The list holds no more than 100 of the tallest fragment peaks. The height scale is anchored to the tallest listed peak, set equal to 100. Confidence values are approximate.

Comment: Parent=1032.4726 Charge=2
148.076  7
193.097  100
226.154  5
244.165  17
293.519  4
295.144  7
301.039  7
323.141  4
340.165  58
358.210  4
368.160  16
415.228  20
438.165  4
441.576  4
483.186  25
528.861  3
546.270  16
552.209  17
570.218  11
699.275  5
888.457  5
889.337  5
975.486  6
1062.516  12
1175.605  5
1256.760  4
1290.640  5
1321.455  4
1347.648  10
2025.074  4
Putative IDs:
#1 [+57.0215]-YFDSFGDLSSASAIMGNPK: favoured
Peak labels: {"193.10": "a1", "226.15": "y2-H2O", "244.17": "y2", "340.17": "a2", "358.21": "y3", "368.16": "b2", "415.23": "y4", "483.19": "b3", "546.27": "y5", "552.21": "b4-H2O", "570.22": "b4", "699.28": "b5-H2O", "888.46": "y9", "889.34": "b7", "975.49": "y10", "1062.52": "y11", "1175.61": "y12", "1290.64": "y13", "1347.65": "y14"}

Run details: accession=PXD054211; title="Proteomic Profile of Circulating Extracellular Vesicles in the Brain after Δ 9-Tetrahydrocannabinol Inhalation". The specimen is from Rattus norvegicus. Experimental condition: strain: Wistar; material: cerebrospinal fluid extracellular vesicles; extract: size-exclusion EV isolation, RIPA lysis, tryptic digest. Peptides were generated by digestion with trypsin. The peptides were measured on Q Exactive HF-X.